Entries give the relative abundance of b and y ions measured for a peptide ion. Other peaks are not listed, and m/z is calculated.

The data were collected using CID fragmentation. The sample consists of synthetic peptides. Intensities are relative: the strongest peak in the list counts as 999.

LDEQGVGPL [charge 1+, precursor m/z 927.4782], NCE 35
```text
286.176 (50) y3,
358.161 (30) b3,
385.245 (80) y4,
442.266 (210) y5,
486.219 (70) b4,
543.241 (110) b5,
570.325 (110) y6,
642.309 (999) b6,
699.331 (629) b7,
796.384 (90) b8,
814.394 (70) y8
```

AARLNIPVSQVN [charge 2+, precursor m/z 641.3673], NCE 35
```text
232.129 (40) y2,
299.183 (30) b3,
360.188 (20) y3,
412.267 (100) b4,
418.261 (10) b8²⁺,
447.220 (110) y4,
461.777 (20) b9²⁺,
526.310 (360) b5,
570.330 (20) y10²⁺,
575.341 (999) b11²⁺,
605.849 (20) y11²⁺,
736.446 (20) b7,
756.425 (50) y7,
835.515 (230) b8,
870.468 (10) y8,
922.547 (70) b9,
983.552 (40) y9,
1050.605 (140) b10,
1149.674 (20) b11
```

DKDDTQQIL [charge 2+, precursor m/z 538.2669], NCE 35
```text
244.129 (100) b2,
245.186 (140) y2,
359.156 (20) b3,
373.245 (120) y3,
416.178 (170) b7²⁺,
472.720 (999) b8²⁺,
474.183 (110) b4,
501.303 (100) y4,
575.231 (80) b5,
602.351 (40) y5,
703.289 (140) b6,
831.348 (400) b7,
832.405 (200) y7,
944.432 (330) b8
```

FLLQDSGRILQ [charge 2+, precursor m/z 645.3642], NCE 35
```text
260.160 (192) y2,
261.160 (242) b2,
337.203 (10) y6²⁺,
373.245 (161) y3,
374.244 (101) b3,
394.717 (20) y7²⁺,
458.746 (40) y8²⁺,
459.246 (202) b8²⁺,
502.302 (101) b4,
515.288 (868) y9²⁺,
529.346 (91) y4,
571.830 (545) y10²⁺,
586.367 (151) y5,
617.329 (444) b5,
673.399 (192) y6,
704.361 (50) b6,
761.383 (40) b7,
788.426 (383) y7,
916.485 (282) y8,
917.484 (717) b8,
1029.569 (212) y9,
1030.568 (999) b9
```

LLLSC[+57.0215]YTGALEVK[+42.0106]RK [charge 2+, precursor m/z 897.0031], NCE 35
```text
303.214 (60) y2,
340.259 (30) b3,
427.292 (40) b4,
443.279 (20) y7²⁺,
471.790 (10) y8²⁺,
473.319 (120) y3,
522.314 (70) y9²⁺,
572.388 (370) y4,
587.322 (60) b5,
603.846 (70) y10²⁺,
683.861 (190) y11²⁺,
701.430 (529) y5,
727.377 (709) y12²⁺,
745.900 (70) b13²⁺,
750.385 (160) b6,
783.919 (999) y13²⁺,
814.515 (539) y6,
823.950 (70) b14²⁺,
840.461 (240) y14²⁺,
851.433 (240) b7,
885.552 (410) y7,
908.455 (30) b8,
942.573 (709) y8,
979.492 (110) b9,
1043.621 (819) y9,
1092.576 (50) b10,
1206.684 (599) y10,
1221.618 (70) b11,
1320.687 (60) b12,
1366.715 (340) y11,
1453.747 (360) y12,
1490.792 (40) b13,
1566.831 (100) y13,
1646.893 (60) b14
```

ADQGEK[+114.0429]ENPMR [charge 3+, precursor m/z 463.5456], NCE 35
```text
175.119 (70) y1,
187.071 (200) b2,
202.110 (160) y3²⁺,
259.131 (110) y4²⁺,
306.159 (80) y2,
315.130 (140) b3,
323.652 (60) y5²⁺,
372.151 (180) b4,
403.212 (979) y3,
436.691 (500) b7²⁺,
444.721 (999) y6²⁺,
493.712 (320) b8²⁺,
501.194 (380) b5,
509.243 (100) y7²⁺,
517.255 (450) y4,
537.753 (699) y8²⁺,
542.239 (40) b9²⁺,
601.783 (719) y9²⁺,
607.759 (40) b10²⁺,
646.298 (150) y5,
659.296 (270) y10²⁺,
743.332 (50) b6,
872.374 (40) b7,
986.417 (20) b8
```

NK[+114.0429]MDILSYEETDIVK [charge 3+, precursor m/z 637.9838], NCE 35
```text
244.618 (20) b3²⁺,
246.181 (100) y2,
288.174 (30) y5²⁺,
352.695 (20) y6²⁺,
357.188 (160) b2,
358.673 (60) b5²⁺,
359.265 (70) y3,
415.215 (160) b6²⁺,
417.216 (60) y7²⁺,
458.731 (180) b7²⁺,
474.292 (340) y4,
488.229 (110) b3,
498.748 (529) y8²⁺,
540.263 (170) b8²⁺,
542.264 (649) y9²⁺,
575.340 (390) y5,
598.806 (170) y10²⁺,
603.255 (120) b4,
604.784 (420) b9²⁺,
655.348 (80) y11²⁺,
669.306 (110) b10²⁺,
704.383 (829) y6,
712.861 (50) y12²⁺,
716.340 (330) b5,
719.830 (210) b11²⁺,
777.343 (170) b12²⁺,
778.382 (260) y13²⁺,
829.424 (450) b6,
833.425 (819) y7,
883.419 (999) b14²⁺,
899.451 (80) y14²⁺,
916.456 (280) b7,
996.488 (180) y8,
1079.519 (90) b8,
1083.520 (220) y9,
1196.604 (10) y10
```

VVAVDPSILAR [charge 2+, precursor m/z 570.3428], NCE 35
```text
175.119 (70) y1,
199.144 (310) b2,
246.156 (40) y2,
270.181 (320) b3,
328.708 (20) y6²⁺,
359.240 (80) y3,
369.250 (240) b4,
386.222 (60) y7²⁺,
435.756 (30) y8²⁺,
471.274 (360) y9²⁺,
472.324 (20) y4,
484.277 (390) b5,
520.809 (140) y10²⁺,
559.356 (190) y5,
581.329 (10) b6,
656.409 (639) y6,
668.361 (40) b7,
771.436 (799) y7,
781.445 (50) b8,
870.504 (370) y8,
894.529 (30) b9,
941.541 (999) y9,
965.567 (50) b10
```

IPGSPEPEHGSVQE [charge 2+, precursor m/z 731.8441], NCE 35
```text
276.119 (58) y2,
355.198 (154) b4,
462.219 (19) y4,
472.727 (77) b9²⁺,
501.238 (38) b10²⁺,
519.241 (38) y5,
544.754 (96) b11²⁺,
554.749 (77) y10²⁺,
581.293 (115) b6,
594.288 (77) b12²⁺,
598.265 (154) y11²⁺,
626.776 (115) y12²⁺,
656.300 (96) y6,
658.318 (999) b13²⁺,
675.302 (807) y13²⁺,
678.346 (58) b7,
785.342 (19) y7,
807.388 (58) b8,
882.395 (211) y8,
944.447 (135) b9,
1001.469 (58) b10,
1088.501 (58) b11,
1108.491 (327) y10,
1187.569 (346) b12,
1252.544 (77) y12,
1315.628 (96) b13
```

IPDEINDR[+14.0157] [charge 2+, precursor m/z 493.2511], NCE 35
```text
189.135 (20) y1,
211.144 (20) b2,
418.204 (40) y3,
436.709 (999) y7²⁺,
455.214 (30) b4,
531.289 (60) y4,
568.298 (10) b5,
660.331 (40) y5,
775.358 (130) y6,
797.368 (30) b7,
872.411 (90) y7
```

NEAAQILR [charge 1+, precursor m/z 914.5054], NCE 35
```text
315.130 (130) b3,
386.167 (90) b4,
401.287 (20) y3,
514.226 (100) b5,
529.346 (40) y4,
600.383 (40) y5,
627.310 (150) b6,
671.420 (999) y6,
740.394 (40) b7,
800.462 (20) y7
```

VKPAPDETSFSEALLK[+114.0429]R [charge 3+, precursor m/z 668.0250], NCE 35
```text
228.171 (80) b2,
325.223 (10) b3,
357.735 (10) y5²⁺,
417.257 (120) y2,
465.772 (20) y7²⁺,
530.341 (160) y3,
536.769 (10) b10²⁺,
539.306 (20) y8²⁺,
580.285 (20) b11²⁺,
582.822 (10) y9²⁺,
633.346 (20) y10²⁺,
643.425 (100) y4,
644.806 (50) b12²⁺,
680.325 (30) b13²⁺,
714.462 (80) y5,
737.383 (50) b7,
793.409 (40) b15²⁺,
803.907 (150) y13²⁺,
838.430 (20) b8,
839.426 (30) y14²⁺,
843.505 (30) y6,
887.952 (999) y15²⁺,
914.478 (50) b16²⁺,
930.537 (20) y7,
952.000 (10) y16²⁺,
1072.531 (20) b10
```

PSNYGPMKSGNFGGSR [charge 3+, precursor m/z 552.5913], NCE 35
```text
175.119 (30) y1,
185.092 (50) b2,
262.151 (20) y2,
299.135 (90) b3,
319.172 (30) y3,
347.667 (10) y7²⁺,
376.194 (240) y4,
391.183 (30) y8²⁺,
438.208 (40) b8²⁺,
455.230 (120) y9²⁺,
462.198 (140) b4,
481.724 (50) b9²⁺,
510.234 (70) b10²⁺,
519.220 (120) b5,
520.751 (120) y10²⁺,
523.262 (210) y5,
567.256 (50) b11²⁺,
569.277 (410) y11²⁺,
597.788 (669) y12²⁺,
616.273 (40) b6,
637.305 (100) y6,
640.790 (120) b12²⁺,
669.301 (50) b13²⁺,
679.320 (619) y13²⁺,
694.327 (180) y7,
697.812 (20) b14²⁺,
736.341 (579) y14²⁺,
741.328 (50) b15²⁺,
747.313 (50) b7,
779.857 (999) y15²⁺,
781.359 (509) y8,
875.408 (170) b8,
909.454 (50) y9
```